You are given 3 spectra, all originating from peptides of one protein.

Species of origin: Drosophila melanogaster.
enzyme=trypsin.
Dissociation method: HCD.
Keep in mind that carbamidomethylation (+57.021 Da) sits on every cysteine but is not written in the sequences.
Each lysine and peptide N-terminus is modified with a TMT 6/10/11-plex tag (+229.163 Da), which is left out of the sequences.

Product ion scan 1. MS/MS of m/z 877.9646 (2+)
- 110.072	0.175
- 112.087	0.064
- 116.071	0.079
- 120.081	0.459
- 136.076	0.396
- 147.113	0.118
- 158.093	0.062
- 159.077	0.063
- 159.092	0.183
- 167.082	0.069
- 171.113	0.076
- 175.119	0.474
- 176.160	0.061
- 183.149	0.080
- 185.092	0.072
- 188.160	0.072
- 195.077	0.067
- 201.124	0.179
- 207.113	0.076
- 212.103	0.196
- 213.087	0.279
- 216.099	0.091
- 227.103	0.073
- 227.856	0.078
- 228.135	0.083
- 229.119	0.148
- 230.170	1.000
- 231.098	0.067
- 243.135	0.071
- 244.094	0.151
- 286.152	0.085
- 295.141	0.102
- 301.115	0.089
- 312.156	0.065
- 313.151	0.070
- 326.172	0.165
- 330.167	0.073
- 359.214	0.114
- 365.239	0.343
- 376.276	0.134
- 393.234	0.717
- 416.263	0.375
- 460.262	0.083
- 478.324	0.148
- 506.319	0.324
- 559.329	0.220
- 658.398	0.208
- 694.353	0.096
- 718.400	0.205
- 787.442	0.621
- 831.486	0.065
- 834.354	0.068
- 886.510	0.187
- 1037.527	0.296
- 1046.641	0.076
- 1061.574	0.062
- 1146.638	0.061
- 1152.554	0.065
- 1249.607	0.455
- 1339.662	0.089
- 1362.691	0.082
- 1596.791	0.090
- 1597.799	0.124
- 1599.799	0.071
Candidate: YIPDITEYDIQR, probability 0.99
Marked peaks: y1 +R (175.12) | y3 +IQ (416.26) | y5 +YD (694.35) | y8 +ITE (1037.53) | y9 +D (1152.55) | y10 +P (1249.61) | y11 +I (1362.69) | b1 +Y (393.23) | b2 +I (506.32) | b4 +PD (718.40) | b5 +I (831.49) | b7 +TE (1061.57) | b9 +YD (1339.66) | y1-NH3 (158.09) | y2-NH3 (286.15) | a1 (365.24) | a2 (478.32) | int. DIT-H2O (312.16) | int. IPD (326.17) | int. DIT (330.17) | imm R-NH3 (112.09) | imm Y (136.08) | tag ion (230.17)

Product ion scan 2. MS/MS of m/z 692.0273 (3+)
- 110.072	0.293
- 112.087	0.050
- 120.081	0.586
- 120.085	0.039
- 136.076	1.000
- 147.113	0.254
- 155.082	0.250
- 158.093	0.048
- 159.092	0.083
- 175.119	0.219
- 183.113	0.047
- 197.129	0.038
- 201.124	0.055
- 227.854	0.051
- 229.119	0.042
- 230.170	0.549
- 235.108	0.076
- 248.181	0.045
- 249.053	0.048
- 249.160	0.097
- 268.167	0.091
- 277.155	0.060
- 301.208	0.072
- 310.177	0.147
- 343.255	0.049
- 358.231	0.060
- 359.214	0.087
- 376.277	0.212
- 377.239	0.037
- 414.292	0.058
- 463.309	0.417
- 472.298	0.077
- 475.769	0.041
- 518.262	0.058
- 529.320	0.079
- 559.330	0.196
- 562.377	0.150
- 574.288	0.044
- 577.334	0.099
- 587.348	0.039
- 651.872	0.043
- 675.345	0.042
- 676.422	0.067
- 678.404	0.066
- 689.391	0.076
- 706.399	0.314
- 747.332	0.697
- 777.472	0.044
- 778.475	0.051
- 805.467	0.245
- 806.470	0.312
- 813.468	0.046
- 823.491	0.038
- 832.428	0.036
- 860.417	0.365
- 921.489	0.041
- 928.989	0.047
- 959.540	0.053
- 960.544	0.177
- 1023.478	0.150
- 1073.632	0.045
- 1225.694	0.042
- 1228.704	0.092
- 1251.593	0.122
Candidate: QCGGDIYLDFNVSK, probability 0.99
Marked peaks: y1 +K (376.28) | y2 +S (463.31) | y3 +V (562.38) | y4 +N (676.42) | y5 +F (823.49) | b1 +Q (358.23) | b2 +C (518.26) | b5 +GGD (747.33) | b6 +I (860.42) | b7 +Y (1023.48) | b9 +LD (1251.59) | y5-NH3 (806.47) | y6-NH3 (921.49) | a6 (832.43) | int. DI-CO (201.12) | int. DI (229.12) | int. IY-CO (249.16) | int. IY (277.16) | imm F (120.08) | imm Y (136.08) | tag ion (230.17)

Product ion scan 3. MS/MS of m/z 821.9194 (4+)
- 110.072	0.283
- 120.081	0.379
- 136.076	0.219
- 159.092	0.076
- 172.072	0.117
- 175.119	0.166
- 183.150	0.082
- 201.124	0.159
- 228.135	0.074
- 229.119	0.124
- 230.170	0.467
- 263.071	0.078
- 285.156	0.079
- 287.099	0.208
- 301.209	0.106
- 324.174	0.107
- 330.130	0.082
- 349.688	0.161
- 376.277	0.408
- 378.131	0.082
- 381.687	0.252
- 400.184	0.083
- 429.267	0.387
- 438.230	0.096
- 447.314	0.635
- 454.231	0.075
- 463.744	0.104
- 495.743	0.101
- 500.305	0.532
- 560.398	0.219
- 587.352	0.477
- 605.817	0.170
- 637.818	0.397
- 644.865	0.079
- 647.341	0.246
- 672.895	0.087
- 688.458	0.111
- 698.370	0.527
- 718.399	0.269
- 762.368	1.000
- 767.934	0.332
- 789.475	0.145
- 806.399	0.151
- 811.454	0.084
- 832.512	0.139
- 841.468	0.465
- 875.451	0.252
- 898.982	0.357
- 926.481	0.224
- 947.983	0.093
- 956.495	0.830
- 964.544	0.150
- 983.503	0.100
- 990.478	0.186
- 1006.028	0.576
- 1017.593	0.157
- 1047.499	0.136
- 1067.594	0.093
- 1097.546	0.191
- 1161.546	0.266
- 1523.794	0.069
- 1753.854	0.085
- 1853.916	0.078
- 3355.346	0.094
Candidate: AQAM(+15.99)DLDGNLVDDFVFDRGQGSGALAK, probability 0.99
Marked peaks: y1 +K (376.28) | y2 +A (447.31) | y3 +L (560.40) | y5 +GA (688.46) | y7 +GS (832.51) | y9 +GQ (1017.59) | y10^2 +R (587.35) | y11^2 +D (644.87) | y12^2 +F (718.40) | y13^2 +V (767.93) | y14^2 +F (841.47) | y15^2 +D (898.98) | y16^2 +D (956.50) | y17^2 +V (1006.03) | b1 +A (301.21) | b2 +Q (429.27) | b3 +A (500.31) | b4 +M(+15.99) (647.34) | b5 +D (762.37) | b6 +L (875.45) | b7 +D (990.48) | b8 +G (1047.50) | b9 +N (1161.55) | y16-NH3^2 (947.98) | b5-CH4SO (698.37) | b6-CH4SO (811.45) | b7-CH4SO (926.48) | b8-CH4SO (983.50) | b9-CH4SO (1097.55) | int. GN (172.07) | int. DL-CO (201.12) | int. NL (228.14) | int. DL (229.12) | int. M(+15.99)D (263.07) | int. GNL (285.16) | int. DGN (287.10) | int. VDD (330.13) | int. DDF (378.13) | int. LDGN (400.18) | imm F (120.08) | tag ion (230.17)

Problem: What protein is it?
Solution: L-2-hydroxyglutarate dehydrogenase, mitochondrial (L2HGDH, Q9VJ28).

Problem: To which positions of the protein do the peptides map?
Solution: QCGGDIYLDFNVSK (202-215), YIPDITEYDIQR (376-387), AQAMDLDGNLVDDFVFDRGQGSGALAK (394-420).

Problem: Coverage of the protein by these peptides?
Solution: Covered: 53 of 455 residues = 12%.